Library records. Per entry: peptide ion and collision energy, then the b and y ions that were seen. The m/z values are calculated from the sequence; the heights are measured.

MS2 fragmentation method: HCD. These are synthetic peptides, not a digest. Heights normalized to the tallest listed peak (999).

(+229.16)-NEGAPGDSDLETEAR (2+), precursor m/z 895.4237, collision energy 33
mz:175.119 int:280 y1
mz:246.156 int:490 y2
mz:344.213 int:280 b1
mz:375.199 int:30 y3
mz:473.256 int:420 b2
mz:476.246 int:260 y4
mz:530.277 int:400 b3
mz:595.270 int:20 y11(2+)
mz:601.314 int:999 b4
mz:605.289 int:30 y5
mz:718.373 int:589 y6
mz:755.389 int:20 b6
mz:833.400 int:20 y7
mz:870.415 int:380 b7
mz:920.432 int:589 y8
mz:1072.474 int:440 b9
mz:1092.480 int:30 y10
mz:1185.558 int:30 b10
mz:1189.533 int:569 y11
mz:1260.570 int:20 y12
mz:1314.601 int:110 b11
mz:1317.592 int:210 y13
mz:1446.634 int:60 y14
mz:1544.691 int:70 b13
mz:1615.729 int:70 b14

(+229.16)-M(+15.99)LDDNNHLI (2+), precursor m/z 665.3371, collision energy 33
mz:245.186 int:70 y2
mz:377.206 int:30 b1
mz:382.245 int:100 y3
mz:490.290 int:30 b2
mz:543.248 int:999 b7(2+)
mz:599.790 int:260 b8(2+)
mz:605.317 int:80 b3
mz:610.331 int:50 y5
mz:720.344 int:100 b4
mz:725.358 int:20 y6
mz:834.386 int:100 b5
mz:948.429 int:709 b6
mz:1085.488 int:30 b7

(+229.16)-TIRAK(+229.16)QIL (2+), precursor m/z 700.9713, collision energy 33
mz:331.218 int:60 b1
mz:444.302 int:50 b2
mz:479.324 int:30 y6(2+)
mz:514.853 int:130 b5(2+)
mz:535.866 int:50 y7(2+)
mz:578.882 int:519 b6(2+)
mz:600.403 int:140 b3
mz:635.424 int:999 b7(2+)
mz:671.440 int:60 b4
mz:730.502 int:80 y4
mz:801.540 int:110 y5
mz:1070.725 int:20 y7

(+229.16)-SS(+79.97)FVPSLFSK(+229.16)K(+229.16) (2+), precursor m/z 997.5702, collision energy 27
mz:317.202 int:40 b1
mz:376.276 int:90 y1
mz:484.201 int:160 b2
mz:631.269 int:50 b3
mz:632.905 int:60 y7(2+)
mz:730.337 int:999 b4
mz:733.534 int:50 y2
mz:755.974 int:60 y9(2+)
mz:809.936 int:50 b10(2+)
mz:820.566 int:60 y3
mz:839.473 int:40 y10(2+)
mz:967.634 int:70 y4
mz:1080.718 int:30 y5
mz:1174.575 int:40 b8
mz:1264.803 int:559 y7
mz:1363.871 int:70 y8
mz:1510.940 int:80 y9

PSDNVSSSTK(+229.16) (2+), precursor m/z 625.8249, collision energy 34
mz:185.092 int:90 b2
mz:300.119 int:100 b3
mz:376.276 int:130 y1
mz:414.162 int:260 b4
mz:477.323 int:120 y2
mz:513.230 int:220 b5
mz:564.355 int:210 y3
mz:651.387 int:300 y4
mz:738.419 int:999 y5
mz:837.488 int:110 y6
mz:951.531 int:50 y7
mz:1066.558 int:80 y8

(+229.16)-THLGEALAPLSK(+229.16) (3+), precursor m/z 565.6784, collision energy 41
mz:234.642 int:100 b2(2+)
mz:291.184 int:120 b3(2+)
mz:319.695 int:390 b4(2+)
mz:331.218 int:110 b1
mz:337.226 int:80 y4(2+)
mz:376.276 int:220 y1
mz:384.216 int:999 b5(2+)
mz:419.735 int:779 b6(2+)
mz:463.308 int:799 y2
mz:468.277 int:719 b2
mz:476.277 int:20 b7(2+)
mz:576.392 int:350 y3
mz:581.361 int:210 b3
mz:638.382 int:90 b4
mz:673.445 int:649 y4
mz:744.482 int:100 y5
mz:767.425 int:240 b5
mz:838.462 int:210 b6
mz:951.546 int:60 b7
mz:1022.583 int:20 b8

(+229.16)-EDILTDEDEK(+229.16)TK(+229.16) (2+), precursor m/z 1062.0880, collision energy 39
mz:359.213 int:190 b1
mz:376.276 int:230 y1
mz:474.240 int:999 b2
mz:477.323 int:140 y2
mz:587.324 int:420 b3
mz:604.350 int:100 y6(2+)
mz:700.408 int:250 b4
mz:823.930 int:30 b10(2+)
mz:825.472 int:70 y10(2+)
mz:834.581 int:90 y3
mz:916.482 int:220 b6
mz:963.624 int:220 y4
mz:1045.525 int:80 b7
mz:1078.651 int:70 y5
mz:1160.552 int:110 b8
mz:1207.693 int:90 y6
mz:1289.595 int:50 b9
mz:1322.720 int:50 y7
mz:1423.768 int:90 y8
mz:1536.852 int:40 y9

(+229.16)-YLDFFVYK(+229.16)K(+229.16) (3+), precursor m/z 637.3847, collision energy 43
mz:367.270 int:80 y2(2+)
mz:376.276 int:779 y1
mz:393.234 int:819 b1
mz:448.802 int:200 y3(2+)
mz:498.336 int:120 y4(2+)
mz:506.318 int:220 b2
mz:571.871 int:100 y5(2+)
mz:621.345 int:999 b3
mz:645.405 int:260 y6(2+)
mz:702.918 int:90 y7(2+)
mz:733.534 int:140 y2
mz:759.460 int:100 y8(2+)
mz:767.939 int:40 b8(2+)
mz:768.413 int:360 b4
mz:896.597 int:190 y3
mz:915.481 int:280 b5
mz:995.665 int:90 y4
mz:1014.550 int:150 b6
mz:1142.734 int:60 y5
mz:1177.613 int:50 b7
mz:1289.802 int:20 y6
mz:1404.829 int:20 y7